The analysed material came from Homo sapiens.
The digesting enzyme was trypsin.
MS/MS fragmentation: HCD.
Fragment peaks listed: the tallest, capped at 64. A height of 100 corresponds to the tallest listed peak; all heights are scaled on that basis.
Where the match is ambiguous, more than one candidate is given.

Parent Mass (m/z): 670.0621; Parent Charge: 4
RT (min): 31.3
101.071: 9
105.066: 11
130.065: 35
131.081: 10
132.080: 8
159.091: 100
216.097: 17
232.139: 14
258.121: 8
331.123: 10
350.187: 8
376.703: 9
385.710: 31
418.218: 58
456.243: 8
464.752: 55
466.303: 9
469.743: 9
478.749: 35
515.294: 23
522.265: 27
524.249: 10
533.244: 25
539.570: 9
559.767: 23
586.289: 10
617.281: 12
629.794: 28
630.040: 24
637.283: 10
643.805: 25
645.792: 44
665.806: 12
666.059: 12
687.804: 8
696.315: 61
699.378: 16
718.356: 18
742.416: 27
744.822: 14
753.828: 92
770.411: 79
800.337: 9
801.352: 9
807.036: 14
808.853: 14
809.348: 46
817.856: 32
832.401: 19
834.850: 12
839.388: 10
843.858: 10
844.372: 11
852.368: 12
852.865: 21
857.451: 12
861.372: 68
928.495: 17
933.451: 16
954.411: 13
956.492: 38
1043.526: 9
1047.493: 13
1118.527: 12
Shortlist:
- RKTEPSAWSQDTGDANTNGKDWGR [secure]
Molecular formula: C111H169N37O41; Theoretical neutral mass: 2676.2277 Da; Mass error: -3.1 ppm; Share of listed intensity explained: 81%; Bonds covered: 17 of 23; Observed mass: 2676.219 Da; Stretches of unproven order: R1-E4, P5-S6, G19-K20, G23-R24
Peaks accounted for:
101.071: 9 immonium Q
105.066: 11 none
130.065: 35 none
131.081: 10 none
132.080: 8 none
159.091: 100 immonium W
216.097: 17 int. SQ
232.139: 14 y2+
258.121: 8 y4-H2O++
331.123: 10 int. SQD
350.187: 8 b6++
376.703: 9 b7-H2O++
385.710: 31 b7++
418.218: 58 y3+
456.243: 8 int. KTEP
464.752: 55 none
466.303: 9 none
469.743: 9 b8-H2O++
478.749: 35 b8++
515.294: 23 b4+
522.265: 27 b9++
524.249: 10 y9++
533.244: 25 y4+
539.570: 9 none
559.767: 23 y10++
586.289: 10 b10++
617.281: 12 y11++
629.794: 28 none
630.040: 24 none
637.283: 10 y12-NH3++
643.805: 25 b11++
645.792: 44 y12++
665.806: 12 parent-NH3++++
666.059: 12 parent-NH3++++ iso1
687.804: 8 y13-NH3++
696.315: 61 y13++
699.378: 16 b6+
718.356: 18 y6+
742.416: 27 a7+
744.822: 14 y14-H2O++
753.828: 92 y14++
770.411: 79 b7+
800.337: 9 none
801.352: 9 none
807.036: 14 none
808.853: 14 y15-H2O++
809.348: 46 y15-NH3++
817.856: 32 y15++
832.401: 19 y7+
834.850: 12 none
839.388: 10 none
843.858: 10 none
844.372: 11 none
852.368: 12 y16-H2O++
852.865: 21 y16-NH3++
857.451: 12 none
861.372: 68 y16++
928.495: 17 a8+
933.451: 16 y8+
954.411: 13 y17++
956.492: 38 b8+
1043.526: 9 b9+
1047.493: 13 y9+
1118.527: 12 y10+